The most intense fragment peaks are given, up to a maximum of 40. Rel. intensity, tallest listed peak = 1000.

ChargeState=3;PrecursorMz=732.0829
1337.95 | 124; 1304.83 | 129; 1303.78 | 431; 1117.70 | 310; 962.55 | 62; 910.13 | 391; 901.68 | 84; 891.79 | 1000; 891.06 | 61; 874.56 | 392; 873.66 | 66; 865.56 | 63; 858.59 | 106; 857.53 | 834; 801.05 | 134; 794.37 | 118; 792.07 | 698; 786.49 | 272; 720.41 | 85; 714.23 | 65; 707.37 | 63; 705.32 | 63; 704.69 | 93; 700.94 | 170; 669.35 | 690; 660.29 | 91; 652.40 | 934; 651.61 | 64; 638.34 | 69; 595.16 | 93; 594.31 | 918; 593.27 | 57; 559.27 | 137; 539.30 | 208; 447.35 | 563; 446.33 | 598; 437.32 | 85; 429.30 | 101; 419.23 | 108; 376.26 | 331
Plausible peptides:
* [+229.1629]-AAN[+0.9840]VTVAPYWPSLFAK[+229.1629]	strong
Molecular formula: C100[13C]8H162N20[15N]2O26; Calculated mass: 2193.2240 Da; Precursor mass error: +1.3 ppm; Backbone bonds with an ion: 9 of 15; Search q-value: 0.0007; Protein's organism: Paratrimastix pyriformis; Residues whose order the peaks leave open: A1-V6, P8-Y9
Marked peaks:
| m/z | ion |
|---|---|
| 891.79 | y6 |
| 652.40 | b10++ |
| 594.31 | y3 |
| 857.53 | b7 |
| 792.07 | b13-H2O++ |
| 669.35 | y9++ |
| 446.33 | y6++ |
| 1303.78 | b10 |
| 874.56 | b14++ |
| 910.13 | b15++ |
| 376.26 | y1 |
| 1117.70 | b9 |
| 786.49 | b6 |
| 539.30 | y7++ |
| 700.94 | b11++ |
| 559.27 | b9++ |
| 801.05 | b13++ |
| 1304.83 | b10 isotope |
| 1337.95 | y9 |
| 794.37 | y5 |
| 858.59 | b7 isotope |
| 429.30 | y2-H2O or b7++ |
| 704.69 | y10++ |
| 595.16 | y3 isotope |
| 873.66 | y6-H2O |
| 865.56 | b14-H2O++ |
| 707.37 | y4 |

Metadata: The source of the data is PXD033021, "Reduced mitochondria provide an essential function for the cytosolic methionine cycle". Sample: Paratrimastix pyriformis. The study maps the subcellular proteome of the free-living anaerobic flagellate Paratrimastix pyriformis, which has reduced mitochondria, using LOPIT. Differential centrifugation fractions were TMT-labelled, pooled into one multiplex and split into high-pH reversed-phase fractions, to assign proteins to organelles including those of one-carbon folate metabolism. Sample details: material: cells; tmt channels: differential centrifugation subcellular fractions (LOPIT). Protease for the digest: trypsin. Spectra from Orbitrap Fusion, fragmentation method CID. MS2 resolution: low (0.5 m/z tolerance).